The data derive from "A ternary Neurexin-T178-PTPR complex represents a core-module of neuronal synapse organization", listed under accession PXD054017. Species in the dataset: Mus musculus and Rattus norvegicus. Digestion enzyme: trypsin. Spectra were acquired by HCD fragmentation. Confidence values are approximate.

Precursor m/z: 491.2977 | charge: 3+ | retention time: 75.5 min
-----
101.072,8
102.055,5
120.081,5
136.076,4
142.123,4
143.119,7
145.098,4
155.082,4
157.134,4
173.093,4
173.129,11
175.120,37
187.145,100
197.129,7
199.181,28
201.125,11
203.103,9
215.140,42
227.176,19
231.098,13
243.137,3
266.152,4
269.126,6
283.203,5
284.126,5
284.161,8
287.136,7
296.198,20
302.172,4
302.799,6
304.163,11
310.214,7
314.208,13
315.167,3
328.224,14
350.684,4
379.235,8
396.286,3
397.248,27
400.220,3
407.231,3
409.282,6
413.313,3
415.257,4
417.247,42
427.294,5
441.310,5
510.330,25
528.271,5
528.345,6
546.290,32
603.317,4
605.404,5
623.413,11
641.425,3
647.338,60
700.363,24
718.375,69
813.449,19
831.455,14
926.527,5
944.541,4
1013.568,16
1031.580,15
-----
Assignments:
immonium E 102.055
int(AT-28) 145.098
int(AT-18) 155.082
int(AT) 173.093
int(LS-28) 173.129
y1 175.120
a2 187.145
b2-18 197.129
int(LL-28) 199.181
int(LS) 201.125
int(TE-28) 203.103
b2 215.140
int(LL) 227.176
int(TE) 231.098
int(EI) 243.137
y2-17 287.136
int(LLS-18) 296.198
y2 304.163
b3-18 310.214
int(LLS) 314.208
y5-18^2 315.167
b3 328.224
y6-18^2 350.684
y3-17 400.220
y7-18^2 407.231
a4 413.313
y3 417.247
int(LLLS) 427.294
b4 441.310
b5-18 510.330
b5 528.345
y4 546.290
b6-18 623.413
b6 641.425
y5 647.338
y6-18 700.363
y6 718.375
y7-18 813.449
y7 831.455
y8-18 926.527
y8 944.541
y9-18 1013.568
y9 1031.580
Sequence: TLLLSLLATEIER
Estimated confidence: 99%
Mods: none
Calculated monoisotopic mass: 1470.8657 Da
Mass error: +3.7 ppm
Cleavages seen: 11 of 12
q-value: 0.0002
Measured neutral mass: 1470.871 Da
Order taken from the database: T1-L2